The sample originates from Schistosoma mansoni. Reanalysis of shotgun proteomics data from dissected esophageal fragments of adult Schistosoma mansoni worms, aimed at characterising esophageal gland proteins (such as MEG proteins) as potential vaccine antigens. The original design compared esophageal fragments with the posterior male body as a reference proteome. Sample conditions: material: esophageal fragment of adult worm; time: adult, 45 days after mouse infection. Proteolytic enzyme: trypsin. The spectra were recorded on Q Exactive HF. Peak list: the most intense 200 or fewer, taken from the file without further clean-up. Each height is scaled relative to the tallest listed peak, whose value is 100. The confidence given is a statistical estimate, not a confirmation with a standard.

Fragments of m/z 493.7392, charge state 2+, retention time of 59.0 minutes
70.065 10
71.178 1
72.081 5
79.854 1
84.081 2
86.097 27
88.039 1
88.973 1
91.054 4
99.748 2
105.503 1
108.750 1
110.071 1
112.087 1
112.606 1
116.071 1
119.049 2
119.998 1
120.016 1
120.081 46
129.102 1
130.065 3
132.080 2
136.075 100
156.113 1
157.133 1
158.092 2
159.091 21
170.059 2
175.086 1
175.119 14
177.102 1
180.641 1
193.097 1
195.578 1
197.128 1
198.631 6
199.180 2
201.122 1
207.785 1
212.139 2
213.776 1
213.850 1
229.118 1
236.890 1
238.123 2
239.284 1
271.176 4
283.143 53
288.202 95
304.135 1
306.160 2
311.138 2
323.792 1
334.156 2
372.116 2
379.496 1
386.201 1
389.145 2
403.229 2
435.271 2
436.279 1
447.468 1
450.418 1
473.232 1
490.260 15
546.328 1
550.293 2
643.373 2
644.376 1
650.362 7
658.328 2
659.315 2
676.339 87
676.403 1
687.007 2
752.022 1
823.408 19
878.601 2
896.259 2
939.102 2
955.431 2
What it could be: {"YFWSDIR": "99%"}
Modified residues: none
Elemental formula: C48H63N11O12
Calculated mass: 985.4658 Da
Explained intensity: 83%
Backbone bonds with an ion: 6 of 6
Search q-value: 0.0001
Precursor neutral mass: 985.464 Da
Peaks accounted for:
- immonium L/I, 86.097
- immonium D, 88.039
- immonium R-NH3, 112.087
- immonium F, 120.081
- immonium Y, 136.075
- y1-NH3, 158.092
- immonium W, 159.091
- y1, 175.119
- int DI-CO, 201.122
- int DI, 229.118
- y2-NH3, 271.176
- a2, 283.143
- y2, 288.202
- int FW-CO, 306.160
- b2, 311.138
- int FW, 334.156
- y3-NH3, 386.201
- int WSD, 389.145
- y3, 403.229
- y4-NH3, 473.232
- y4, 490.260
- y5-H2O, 658.328
- y5-NH3, 659.315
- y5, 676.339
- y6, 823.408